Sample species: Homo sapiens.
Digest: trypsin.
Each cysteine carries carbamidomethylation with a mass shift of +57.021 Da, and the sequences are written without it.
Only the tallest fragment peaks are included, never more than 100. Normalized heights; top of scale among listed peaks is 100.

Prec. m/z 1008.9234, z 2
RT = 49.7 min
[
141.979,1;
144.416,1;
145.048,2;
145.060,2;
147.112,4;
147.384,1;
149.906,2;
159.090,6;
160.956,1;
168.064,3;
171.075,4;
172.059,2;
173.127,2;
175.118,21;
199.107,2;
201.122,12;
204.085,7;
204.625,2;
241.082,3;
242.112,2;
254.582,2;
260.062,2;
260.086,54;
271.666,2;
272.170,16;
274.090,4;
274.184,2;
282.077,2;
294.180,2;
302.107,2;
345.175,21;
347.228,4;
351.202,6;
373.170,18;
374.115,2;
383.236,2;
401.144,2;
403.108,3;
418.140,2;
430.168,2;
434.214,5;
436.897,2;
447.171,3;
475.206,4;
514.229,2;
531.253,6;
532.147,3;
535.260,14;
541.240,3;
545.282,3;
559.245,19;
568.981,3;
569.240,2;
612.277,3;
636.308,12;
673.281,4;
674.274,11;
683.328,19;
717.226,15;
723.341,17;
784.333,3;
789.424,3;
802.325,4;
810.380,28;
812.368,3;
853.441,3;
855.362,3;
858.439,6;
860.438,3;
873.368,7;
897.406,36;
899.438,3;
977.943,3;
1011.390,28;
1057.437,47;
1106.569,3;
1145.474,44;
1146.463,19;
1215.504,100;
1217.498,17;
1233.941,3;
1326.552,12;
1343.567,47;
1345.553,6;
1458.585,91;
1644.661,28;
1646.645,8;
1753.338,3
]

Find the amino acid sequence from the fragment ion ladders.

The precursor's neutral mass is 2015.832 Da, given m/z 1008.9234 and charge 2+.

The y series goes from the C-terminus, and its starting value is water plus a proton (19.018):
y1 175.118: +156.100 = R
y2 274.184: +99.066 = V
y3 434.214: +160.030 = C(+57.02)
y4 535.260: +101.046 = T
y5 636.308: +101.048 = T
y6 723.341: +87.033 = S
y7 810.380: +87.039 = S
y8 897.406: +87.026 = S
y9 1057.437: +160.031 = C(+57.02)
y11 1215.504: +158.067 = a gap consistent with A + S, or G + T
y12 1343.567: +128.063 = Q
y13 1458.585: +115.018 = D
y14 1644.661: +186.076 = W
Delta (MH+ - last y): 372.18 = perhaps W + W

The b ladder begins at 1.007 (a proton) and is read from the N-terminus:
b2 145.060: +144.053 = a gap consistent with G + S
b3 260.086: +115.026 = D
b4 373.170: +113.084 = L/I
b5 559.245: +186.075 = W
b6 674.274: +115.029 = D
b7 802.325: +128.051 = Q
b8 873.368: +71.043 = A

Given the precursor mass, the b ion at 873.368 and the y ion at 1057.437 break bonds that are 87.04 apart: S

Reading, N- to C-terminus: [144.053 Da]DLWDQASCSSSTTCVR (unresolved stretches are given as masses). L is written for L/I.

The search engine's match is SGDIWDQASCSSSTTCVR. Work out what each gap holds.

144.053 = SG (calculated 144.053)
The peptide's calculated mass is 2015.831 Da.

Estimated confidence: 99%
Annotation: y1 = 175.118; y2 = 274.184; y3 = 434.214; y4 = 535.260; y5 = 636.308; y6 = 723.341; y7 = 810.380; y8 = 897.406; y9 = 1057.437; y11 = 1215.504; y12 = 1343.567; y13 = 1458.585; y14 = 1644.661; b2 = 145.060; b3 = 260.086; b4 = 373.170; b5 = 559.245; b6 = 674.274; b7 = 802.325; b8 = 873.368; b5-H2O = 541.240; b7-H2O = 784.333; b8-H2O = 855.362; a4 = 345.175; a5 = 531.253; int. WDQ = 430.168; immonium W = 159.090